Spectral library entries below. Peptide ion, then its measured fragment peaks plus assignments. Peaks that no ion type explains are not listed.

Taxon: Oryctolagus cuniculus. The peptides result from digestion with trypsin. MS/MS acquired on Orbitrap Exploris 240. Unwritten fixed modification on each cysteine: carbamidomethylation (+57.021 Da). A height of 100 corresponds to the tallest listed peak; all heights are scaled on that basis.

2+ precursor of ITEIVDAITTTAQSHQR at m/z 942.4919
110.071	11	Imm-H
175.120	17	y1
197.129	31	b2-H2O
215.139	23	b2
231.098	12	internal-TE
326.172	53	b3-H2O
344.182	50	b3
399.224	9	internal-IVDA
429.269	11	a4
443.252	11	internal-TEIV
457.269	18	b4
527.270	11	y4
655.328	9	y5
726.368	17	y6
742.404	13	b7
827.412	23	y7
928.463	34	y8
1029.509	100	y9
1142.594	47	y10
1213.629	39	y11
1328.658	82	y12
1427.726	46	y13
Probability: 0.99

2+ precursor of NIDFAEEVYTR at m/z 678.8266
120.081	17	Imm-F
136.076	10	Imm-Y
175.119	19	y1
200.139	100	a2
211.108	6	b2-NH3
228.134	25	b2
235.108	5	internal-DF-CO
259.140	4	y2-NH3
263.103	4	internal-DF
276.167	4	y2
326.134	5	b3-NH3
330.130	4	internal-AEE
343.162	14	b3
422.204	4	y3-NH3
439.231	8	y3
538.299	13	y4
667.342	17	y5
796.384	24	y6
867.421	36	y7
1014.490	38	y8
1111.506	4	y9-H2O
1112.498	4	y9-NH3
1129.517	79	y9
Probability: 0.99